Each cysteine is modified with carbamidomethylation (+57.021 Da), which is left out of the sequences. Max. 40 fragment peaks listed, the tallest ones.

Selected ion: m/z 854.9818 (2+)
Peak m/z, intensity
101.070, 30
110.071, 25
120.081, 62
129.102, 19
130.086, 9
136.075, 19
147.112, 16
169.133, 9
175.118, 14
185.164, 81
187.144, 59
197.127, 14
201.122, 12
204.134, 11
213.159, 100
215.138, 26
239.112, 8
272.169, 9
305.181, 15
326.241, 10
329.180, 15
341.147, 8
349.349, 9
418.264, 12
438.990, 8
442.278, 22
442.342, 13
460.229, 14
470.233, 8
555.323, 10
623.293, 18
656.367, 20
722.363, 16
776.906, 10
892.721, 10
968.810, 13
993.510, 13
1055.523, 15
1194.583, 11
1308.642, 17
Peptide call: VILSQLENGVTHLTGK [0.99]
Modified residues: none; Calculated monoisotopic mass: 1707.9519 Da; Share of listed intensity explained: 46%; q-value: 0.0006; Protein: Nucleotidyl transferase domain-containing protein (HMPREF9195_01966, A0AA87TEI5); Stretches of unproven order: V1-I2, S4-V10
Fragment assignments:
| m/z | ion |
|---|---|
| 147.11 | y(1) |
| 204.13 | y(2) |
| 305.18 | y(3) |
| 418.26 | y(4) |
| 555.32 | y(5) |
| 656.37 | y(6) |
| 213.16 | b(2) |
| 326.24 | b(3) |
| 129.10 | y(1)-18 |
| 130.09 | y(1)-17 |
| 185.16 | a(2) |
| 329.18 | int(LSQ) |
| 101.07 | immonium Q |
| 110.07 | immonium H |
Probably mixed in: TIGQDEASAIVYGMPR, charge 2, m/z 854.42; its peaks: y(1) 175.12, b(2) 215.14, y(2) 272.17, y(4) 460.23, y(5) 623.29, y(6) 722.36, y(9) 993.51

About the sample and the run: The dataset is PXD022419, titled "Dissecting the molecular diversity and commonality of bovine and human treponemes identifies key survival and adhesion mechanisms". Experimental condition: material: cell pellet. Protein digestion was performed with trypsin. MS instrument: Q Exactive.